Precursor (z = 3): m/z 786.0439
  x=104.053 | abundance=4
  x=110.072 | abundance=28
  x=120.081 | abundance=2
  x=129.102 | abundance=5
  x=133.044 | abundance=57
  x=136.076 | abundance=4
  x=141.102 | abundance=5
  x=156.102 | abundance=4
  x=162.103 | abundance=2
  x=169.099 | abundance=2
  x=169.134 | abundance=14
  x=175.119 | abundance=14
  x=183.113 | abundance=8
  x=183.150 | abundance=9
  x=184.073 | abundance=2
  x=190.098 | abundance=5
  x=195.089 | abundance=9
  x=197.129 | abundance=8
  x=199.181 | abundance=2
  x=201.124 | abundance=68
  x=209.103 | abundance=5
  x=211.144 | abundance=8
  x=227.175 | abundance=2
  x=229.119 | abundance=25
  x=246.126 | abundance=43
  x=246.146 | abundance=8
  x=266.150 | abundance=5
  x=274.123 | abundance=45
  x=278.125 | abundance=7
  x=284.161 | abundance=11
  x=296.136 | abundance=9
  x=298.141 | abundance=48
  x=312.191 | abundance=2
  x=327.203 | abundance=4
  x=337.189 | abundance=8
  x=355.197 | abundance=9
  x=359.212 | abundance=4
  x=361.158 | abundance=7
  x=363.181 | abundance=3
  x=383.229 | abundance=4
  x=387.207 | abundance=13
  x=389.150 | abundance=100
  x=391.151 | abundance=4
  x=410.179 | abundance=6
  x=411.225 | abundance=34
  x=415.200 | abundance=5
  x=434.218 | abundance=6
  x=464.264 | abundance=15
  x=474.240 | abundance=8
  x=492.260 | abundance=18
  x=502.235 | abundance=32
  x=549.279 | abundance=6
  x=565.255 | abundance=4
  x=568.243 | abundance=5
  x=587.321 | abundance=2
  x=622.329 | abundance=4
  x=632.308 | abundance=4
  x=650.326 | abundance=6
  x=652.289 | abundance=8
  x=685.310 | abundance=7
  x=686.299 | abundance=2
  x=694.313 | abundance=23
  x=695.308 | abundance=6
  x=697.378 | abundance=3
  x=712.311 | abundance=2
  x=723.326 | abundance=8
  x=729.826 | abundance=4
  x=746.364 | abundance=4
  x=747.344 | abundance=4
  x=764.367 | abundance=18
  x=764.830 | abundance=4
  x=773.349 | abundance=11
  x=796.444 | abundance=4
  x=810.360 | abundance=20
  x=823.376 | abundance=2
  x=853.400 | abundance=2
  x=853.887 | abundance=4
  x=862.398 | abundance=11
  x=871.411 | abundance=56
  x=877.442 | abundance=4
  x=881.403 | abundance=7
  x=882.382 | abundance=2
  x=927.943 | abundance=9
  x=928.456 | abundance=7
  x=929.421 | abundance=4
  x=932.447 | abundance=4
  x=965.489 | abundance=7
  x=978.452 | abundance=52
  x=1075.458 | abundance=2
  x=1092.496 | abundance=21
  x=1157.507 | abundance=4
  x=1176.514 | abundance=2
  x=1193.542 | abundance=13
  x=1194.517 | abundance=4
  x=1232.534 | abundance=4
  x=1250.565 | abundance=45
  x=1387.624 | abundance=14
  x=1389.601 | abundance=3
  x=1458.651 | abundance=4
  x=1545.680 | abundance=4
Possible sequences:
1) DIC[+57.0215]LIPVSAHGTNPASASMAGMR 99%
Modified residues: carbamidomethylation on C3 | Chemical formula: C97H162N30O32S3 | Calculated monoisotopic mass: 2355.1134 Da | Precursor error: -1.5 ppm | Explained intensity: 77% | Source protein: Glycine cleavage system P protein (NCU02475, Q7SG89) | Residues: 722-744
Peak assignments: b(3) at 389.15 | a(2) at 201.12 | imm C(cam) at 133.04 | y(18)(2+) at 871.41 | y(10) at 978.45 | IC[+57.0215] internal at 274.12 | y(13) at 1250.57 | IC[+57.0215]-28 internal at 246.13 | b(4) at 502.24 | imm H at 110.07 | b(2) at 229.12 | y(14)(2+) at 694.31 | y(11) at 1092.50 | y(8) at 810.36 | PVSAH internal at 492.26 | y(1) at 175.12 | y(14) at 1387.62 | PV-28 internal at 169.13 | y(12) at 1193.54 | IC[+57.0215]L internal at 387.21 | y(16)(2+) at 773.35 | PVS internal at 284.16 | y(18)-18(2+) at 862.40 | IP-28 internal at 183.15 | y(19)(2+) at 927.94 | PVSA internal at 355.20 | HG internal at 195.09 | SAH internal at 296.14 | y(6) at 652.29 | a(4) at 474.24 | PV internal at 197.13 | y(7) at 723.33 | IP internal at 211.14 | a(3) at 361.16 | y(14)-18(2+) at 685.31 | SAH-18 internal at 278.13 | y(9) at 881.40 | y(4) at 434.22 | PVSAHG internal at 549.28 | HGTN internal at 410.18 | y(4)-17(2+) at 209.10 | PA-28 internal at 141.10 | PVS-18 internal at 266.15 | y(16)-17(2+) at 764.83 | y(5) at 565.26 | y(15) at 1458.65 | y(13)-18 at 1232.53 | y(15)(2+) at 729.83 | imm M at 104.05 | y(16) at 1545.68 | y(3) at 363.18 | PA internal at 169.10 | y(11)-17 at 1075.46 | LI internal at 227.18 | y(12)-17 at 1176.51 | LI-28 internal at 199.18

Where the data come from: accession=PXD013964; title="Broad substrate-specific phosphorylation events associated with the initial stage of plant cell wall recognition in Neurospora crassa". The sample material stems from Neurospora crassa. Digestion of the proteins employed trypsin. Instrument: Q Exactive.